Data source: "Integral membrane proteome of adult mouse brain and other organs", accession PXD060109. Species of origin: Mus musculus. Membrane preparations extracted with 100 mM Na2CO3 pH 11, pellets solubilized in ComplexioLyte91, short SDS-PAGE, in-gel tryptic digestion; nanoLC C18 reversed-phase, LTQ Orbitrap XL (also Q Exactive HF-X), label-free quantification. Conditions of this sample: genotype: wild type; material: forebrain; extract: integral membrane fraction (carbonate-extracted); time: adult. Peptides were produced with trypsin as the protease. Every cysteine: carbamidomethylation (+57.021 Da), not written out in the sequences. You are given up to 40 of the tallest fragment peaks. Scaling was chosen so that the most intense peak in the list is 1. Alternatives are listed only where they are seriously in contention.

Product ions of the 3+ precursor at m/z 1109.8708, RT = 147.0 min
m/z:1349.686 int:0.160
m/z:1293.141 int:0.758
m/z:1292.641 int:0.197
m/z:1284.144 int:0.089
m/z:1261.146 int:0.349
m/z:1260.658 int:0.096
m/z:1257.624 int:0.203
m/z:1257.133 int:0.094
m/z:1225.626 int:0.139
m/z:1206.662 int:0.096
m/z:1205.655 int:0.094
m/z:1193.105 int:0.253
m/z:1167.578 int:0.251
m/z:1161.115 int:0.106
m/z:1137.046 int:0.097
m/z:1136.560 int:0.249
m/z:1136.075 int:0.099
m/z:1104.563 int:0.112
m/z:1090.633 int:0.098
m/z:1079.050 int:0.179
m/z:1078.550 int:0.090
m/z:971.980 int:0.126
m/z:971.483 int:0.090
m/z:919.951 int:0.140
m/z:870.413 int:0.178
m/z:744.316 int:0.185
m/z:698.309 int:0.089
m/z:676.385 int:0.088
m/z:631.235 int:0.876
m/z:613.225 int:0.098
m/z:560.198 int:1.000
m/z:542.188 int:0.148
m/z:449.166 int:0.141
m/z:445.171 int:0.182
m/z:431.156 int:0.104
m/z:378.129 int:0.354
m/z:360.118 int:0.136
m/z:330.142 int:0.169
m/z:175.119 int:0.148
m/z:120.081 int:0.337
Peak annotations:
- 120.081: immonium F
- 175.119: y1
- 330.142: b3
- 378.129: int FDD
- 445.171: b4
- 449.166: int AFDD
- 542.188: b5-H2O
- 560.198: b5
- 613.225: b6-H2O
- 631.235: b6
- 676.385: y5
- 744.316: b7
- 971.483: y16 2+
- 971.980: y16 2+ 13C
- 1078.550: y18 2+
- 1079.050: y18 2+ 13C
- 1090.633: y9
- 1205.655: y10
- 1206.662: y10 13C
- 1257.133: y21 2+
- 1257.624: y21 2+ 13C
- 1284.144: y22-NH3 2+
- 1292.641: y22 2+
Sequence: [Gln->pyro-Glu]-QAFDDAIAELDTLNEDSYKDSTLIM[Oxidation]QLLR (90%)
Modifications: cyclisation to pyroglutamate on the N-terminus and oxidation on M25
Formula: C144H227N35O53S
Matched intensity: 61%
Source protein: 14-3-3 protein eta (Ywhah, P68510)
Taxon: Mus musculus
Precursor neutral mass: 3326.591 Da
Order not shown by the fragments: Q1-F3, E9-D11, T12-L13, N14-K19, S21-I24, M25-L28